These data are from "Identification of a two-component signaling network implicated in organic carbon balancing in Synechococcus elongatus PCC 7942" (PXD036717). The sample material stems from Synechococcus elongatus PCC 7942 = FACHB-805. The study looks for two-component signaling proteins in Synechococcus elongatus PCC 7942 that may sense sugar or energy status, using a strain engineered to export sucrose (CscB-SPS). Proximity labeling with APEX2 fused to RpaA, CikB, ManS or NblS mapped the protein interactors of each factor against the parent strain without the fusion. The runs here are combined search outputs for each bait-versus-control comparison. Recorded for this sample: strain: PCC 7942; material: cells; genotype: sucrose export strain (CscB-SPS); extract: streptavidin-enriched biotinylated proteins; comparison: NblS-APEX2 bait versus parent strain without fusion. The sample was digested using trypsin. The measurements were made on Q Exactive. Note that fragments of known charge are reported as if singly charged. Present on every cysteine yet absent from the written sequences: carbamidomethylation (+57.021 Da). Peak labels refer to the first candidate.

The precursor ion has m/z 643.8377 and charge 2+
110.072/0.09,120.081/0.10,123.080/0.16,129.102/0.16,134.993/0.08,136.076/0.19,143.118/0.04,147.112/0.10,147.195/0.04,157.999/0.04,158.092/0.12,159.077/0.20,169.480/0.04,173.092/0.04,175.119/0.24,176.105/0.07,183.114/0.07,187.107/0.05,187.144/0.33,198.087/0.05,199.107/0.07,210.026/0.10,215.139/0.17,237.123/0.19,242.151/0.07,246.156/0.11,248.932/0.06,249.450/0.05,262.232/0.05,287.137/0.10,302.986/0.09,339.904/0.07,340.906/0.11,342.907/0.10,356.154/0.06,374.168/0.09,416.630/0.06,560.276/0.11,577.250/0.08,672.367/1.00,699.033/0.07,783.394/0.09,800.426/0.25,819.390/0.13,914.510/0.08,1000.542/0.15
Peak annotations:
mz,ion
672.367,y6
800.426,y7
175.119,y1
159.077,b2
1000.542,y9
158.092,y1-NH3
246.156,y2
287.137,b3
374.168,b4
783.394,y7-NH3
242.151,int LQ
356.154,b4-H2O
First choice: TGQSLQPETVAR
Certainty: confident, 99%
Could also be: n/a
Formula: C53H91N17O20
Explained intensity: 44%
Species: Synechococcus elongatus
Precursor neutral mass: 1285.661 Da
Residues whose order the peaks leave open: T1-G2, P7-V10